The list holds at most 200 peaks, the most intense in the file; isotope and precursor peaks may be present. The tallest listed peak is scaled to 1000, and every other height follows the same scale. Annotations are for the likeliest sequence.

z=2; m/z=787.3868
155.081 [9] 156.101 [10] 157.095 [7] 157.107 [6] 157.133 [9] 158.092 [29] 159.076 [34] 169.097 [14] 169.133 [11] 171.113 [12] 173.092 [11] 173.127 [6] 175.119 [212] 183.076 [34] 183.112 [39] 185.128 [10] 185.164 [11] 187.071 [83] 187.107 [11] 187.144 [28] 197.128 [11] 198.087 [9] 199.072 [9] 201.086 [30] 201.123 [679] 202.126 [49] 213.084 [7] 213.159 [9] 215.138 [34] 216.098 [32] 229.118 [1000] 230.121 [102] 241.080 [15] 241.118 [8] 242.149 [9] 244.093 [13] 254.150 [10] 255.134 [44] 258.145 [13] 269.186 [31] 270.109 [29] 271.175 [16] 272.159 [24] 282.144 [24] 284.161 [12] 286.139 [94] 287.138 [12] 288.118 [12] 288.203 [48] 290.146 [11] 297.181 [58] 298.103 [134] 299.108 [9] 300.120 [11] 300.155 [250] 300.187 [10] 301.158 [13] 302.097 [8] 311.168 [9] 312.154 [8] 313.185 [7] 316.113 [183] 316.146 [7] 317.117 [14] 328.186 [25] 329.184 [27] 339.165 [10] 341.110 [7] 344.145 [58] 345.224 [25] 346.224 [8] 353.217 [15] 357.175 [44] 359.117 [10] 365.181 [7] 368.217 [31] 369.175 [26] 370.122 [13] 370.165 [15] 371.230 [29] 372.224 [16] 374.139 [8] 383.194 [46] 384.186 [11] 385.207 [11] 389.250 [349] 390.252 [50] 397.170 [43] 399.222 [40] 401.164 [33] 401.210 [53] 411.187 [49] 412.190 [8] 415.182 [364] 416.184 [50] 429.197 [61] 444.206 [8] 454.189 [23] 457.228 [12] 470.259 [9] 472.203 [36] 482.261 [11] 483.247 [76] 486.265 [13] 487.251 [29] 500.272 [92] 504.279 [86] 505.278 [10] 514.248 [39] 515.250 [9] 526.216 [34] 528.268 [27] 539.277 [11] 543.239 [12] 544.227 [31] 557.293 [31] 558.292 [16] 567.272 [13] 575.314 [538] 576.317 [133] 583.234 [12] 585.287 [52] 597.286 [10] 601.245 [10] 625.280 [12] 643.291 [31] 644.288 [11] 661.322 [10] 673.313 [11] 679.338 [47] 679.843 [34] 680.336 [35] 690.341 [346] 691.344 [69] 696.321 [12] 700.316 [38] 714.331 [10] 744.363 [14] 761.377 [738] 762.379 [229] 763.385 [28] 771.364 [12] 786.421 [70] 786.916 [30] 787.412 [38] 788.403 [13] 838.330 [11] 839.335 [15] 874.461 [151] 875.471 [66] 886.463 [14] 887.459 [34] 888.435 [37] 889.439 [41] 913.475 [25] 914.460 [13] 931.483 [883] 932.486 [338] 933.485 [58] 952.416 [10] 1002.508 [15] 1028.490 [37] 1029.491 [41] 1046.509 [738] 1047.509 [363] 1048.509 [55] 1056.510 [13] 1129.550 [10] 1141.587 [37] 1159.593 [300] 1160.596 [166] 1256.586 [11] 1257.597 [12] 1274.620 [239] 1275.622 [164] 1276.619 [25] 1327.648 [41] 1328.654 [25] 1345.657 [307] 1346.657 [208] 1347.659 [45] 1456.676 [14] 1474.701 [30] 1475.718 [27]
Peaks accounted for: 157.107 -> y1-H2O; 157.133 -> internal-LA-CO; 158.092 -> y1-NH3; 159.076 -> internal-AD-CO; 171.113 -> internal-GL; 173.092 -> internal-EA-CO; 175.119 -> y1; 183.076 -> internal-EA-H2O; 185.128 -> internal-LA; 187.071 -> internal-AD; 187.144 -> internal-TI-CO; 197.128 -> internal-TI-H2O; 201.086 -> internal-EA; 201.123 -> a2; 202.126 -> a2 13C; 215.138 -> internal-TI; 229.118 -> b2; 230.121 -> b2 13C; 242.149 -> internal-GLA; 270.109 -> internal-ADT-H2O; 271.175 -> y2-NH3; 272.159 -> a3; 282.144 -> b3-H2O; 286.139 -> internal-LDG; 288.118 -> internal-ADT; 288.203 -> y2; 298.103 -> internal-EAD-H2O; 299.108 -> internal-EAD-H2O 13C; 300.155 -> b3; 301.158 -> b3 13C; 302.097 -> internal-DAD; 316.113 -> internal-EAD; 317.117 -> internal-EAD 13C; 344.145 -> internal-DLD; 357.175 -> internal-DGLA; 372.224 -> y3-NH3; 389.250 -> y3; 390.252 -> y3 13C; 397.170 -> b4-H2O; 399.222 -> internal-LDGL; 401.164 -> internal-DLDG; 415.182 -> b4; 416.184 -> b4 13C; 429.197 -> internal-EADL; 486.265 -> y4-H2O; 487.251 -> y4-NH3; 500.272 -> a5; 504.279 -> y4; 505.278 -> y4 13C; 528.268 -> b5; 575.314 -> y5; 576.317 -> y5 13C; 625.280 -> b6-H2O; 643.291 -> b6; 673.313 -> y6-NH3; 690.341 -> y6; 691.344 -> y6 13C; 700.316 -> b7; 761.377 -> y7; 762.379 -> y7 13C; 763.385 -> y7 13C2; 874.461 -> y8; 875.471 -> y8 13C; 913.475 -> y9-H2O; 914.460 -> y9-NH3; 931.483 -> y9; 932.486 -> y9 13C; 933.485 -> y9 13C2; 1028.490 -> y10-H2O; 1029.491 -> y10-NH3; 1046.509 -> y10; 1047.509 -> y10 13C; 1048.509 -> y10 13C2; 1141.587 -> y11-H2O; 1159.593 -> y11; 1160.596 -> y11 13C; 1257.597 -> y12-NH3; 1274.620 -> y12; 1275.622 -> y12 13C; 1276.619 -> y12 13C2; 1327.648 -> y13-H2O; 1328.654 -> y13-H2O 13C; 1345.657 -> y13; 1346.657 -> y13 13C; 1347.659 -> y13 13C2; 1474.701 -> y14
Proposed peptides:
#1 VEADLDGLADADTIR: 0.99
Molecular formula: C65H108N18O27; Precursor mass error: -2.6 ppm; Share of listed intensity explained: 85%; Bonds covered: 14 of 14; From protein: Aldolase (SPO1886, Q5LS82); Residues: 72-86; Protein's organism: Ruegeria pomeroyi; Residues the ladder does not order: none

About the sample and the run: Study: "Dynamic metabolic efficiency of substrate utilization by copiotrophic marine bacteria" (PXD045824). Organisms in this study: Alteromonas macleodii and Ruegeria pomeroyi DSS-3. Experimental condition: strain: DSS-3; material: cells; medium: acetate. The protein sample was treated with trypsin for digestion. Spectrometer: Orbitrap Fusion.